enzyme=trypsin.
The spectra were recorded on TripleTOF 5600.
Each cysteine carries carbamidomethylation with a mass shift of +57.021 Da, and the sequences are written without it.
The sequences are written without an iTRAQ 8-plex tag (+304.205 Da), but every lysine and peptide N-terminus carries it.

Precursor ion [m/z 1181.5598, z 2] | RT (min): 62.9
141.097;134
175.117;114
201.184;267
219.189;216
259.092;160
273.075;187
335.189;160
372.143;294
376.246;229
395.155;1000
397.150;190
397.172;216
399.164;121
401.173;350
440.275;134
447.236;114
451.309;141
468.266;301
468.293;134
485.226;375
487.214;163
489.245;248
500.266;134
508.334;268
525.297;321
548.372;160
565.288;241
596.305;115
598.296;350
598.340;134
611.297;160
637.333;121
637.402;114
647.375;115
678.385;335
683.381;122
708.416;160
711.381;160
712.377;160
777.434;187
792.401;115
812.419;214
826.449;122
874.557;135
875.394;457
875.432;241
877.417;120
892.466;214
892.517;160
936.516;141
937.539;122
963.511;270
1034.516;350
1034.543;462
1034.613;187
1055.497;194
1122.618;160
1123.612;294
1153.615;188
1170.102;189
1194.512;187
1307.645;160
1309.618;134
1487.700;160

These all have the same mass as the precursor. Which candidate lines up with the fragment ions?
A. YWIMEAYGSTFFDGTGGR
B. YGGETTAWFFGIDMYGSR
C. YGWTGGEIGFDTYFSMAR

C

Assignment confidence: 99%
Marked peaks: {"875.394": "y7", "525.297": "b2", "468.266": "b1", "812.419": "b4", "1055.497": "b7", "1194.512": "y10", "611.297": "y5", "711.381": "b3", "1307.645": "y11", "1487.700": "b11", "440.275": "a1", "683.381": "a3", "175.117": "y1"}